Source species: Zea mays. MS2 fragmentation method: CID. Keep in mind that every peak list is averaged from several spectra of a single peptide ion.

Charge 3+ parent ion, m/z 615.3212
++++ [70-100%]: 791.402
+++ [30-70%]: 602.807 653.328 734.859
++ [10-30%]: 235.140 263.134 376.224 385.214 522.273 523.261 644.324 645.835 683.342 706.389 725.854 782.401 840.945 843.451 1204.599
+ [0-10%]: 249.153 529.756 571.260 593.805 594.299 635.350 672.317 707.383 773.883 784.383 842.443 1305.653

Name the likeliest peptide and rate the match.
YVLYTPTYHAIHHTK [0.99]

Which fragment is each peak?
791.402	y13^2
653.328	y11^2
602.807	y10^2
734.859	y12^2
235.140	a2
782.401	y13-H2O^2
644.324	y11-H2O^2
843.451	y7
706.389	y6
1204.599	y10
263.134	b2
385.214	y3
725.854	y12-H2O^2
376.224	b3
522.273	y4
840.945	y14^2
683.342	internal-PTYHAI
594.299	y10-NH3^2
707.383	y6+i
593.805	y10-H2O^2
1305.653	y11
635.350	y5

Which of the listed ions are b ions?
b2 and b3.